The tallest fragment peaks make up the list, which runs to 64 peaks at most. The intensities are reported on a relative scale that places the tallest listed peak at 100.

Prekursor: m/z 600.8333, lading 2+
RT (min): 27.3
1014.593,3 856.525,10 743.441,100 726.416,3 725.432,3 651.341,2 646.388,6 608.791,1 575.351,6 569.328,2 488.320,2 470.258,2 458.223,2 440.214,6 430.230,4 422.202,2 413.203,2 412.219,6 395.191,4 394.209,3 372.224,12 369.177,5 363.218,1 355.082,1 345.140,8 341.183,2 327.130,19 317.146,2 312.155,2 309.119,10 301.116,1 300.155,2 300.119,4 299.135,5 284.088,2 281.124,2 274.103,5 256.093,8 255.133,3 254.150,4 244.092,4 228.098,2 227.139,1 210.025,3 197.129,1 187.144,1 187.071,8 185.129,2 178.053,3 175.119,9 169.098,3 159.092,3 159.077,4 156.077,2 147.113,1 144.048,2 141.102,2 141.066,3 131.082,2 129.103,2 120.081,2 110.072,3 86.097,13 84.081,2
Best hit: ADGTLPASTLVR (almost certain)
Molecular formula: C51H89N15O18; Calculated monoisotopic mass: 1199.6510 Da; Matched intensity: 71%; Cleavages seen: 8 of 11; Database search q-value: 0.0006; Stretches of unproven order: A1-D2, T9-V11
Identified fragments:
743.441: y7
327.130: b4-H2O
86.097: immonium L/I
372.224: y7++
856.525: y8
175.119: y1
345.140: b4
256.093: internal DGT-H2O
187.071: b2
575.351: y5
646.388: y6
440.214: b5-H2O
274.103: internal DGT
159.077: a2
244.092: b3
430.230: a5
169.098: internal PA
726.416: y7-NH3
1014.593: y10
725.432: y7-H2O
317.146: a4
470.258: internal PASTL
141.102: internal PA-CO
569.328: internal PASTLV
488.320: y4
458.223: b5
363.218: y7-H2O++

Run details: Proteolytic enzyme: trypsin. Recorded with HCD fragmentation (instrument: Q Exactive).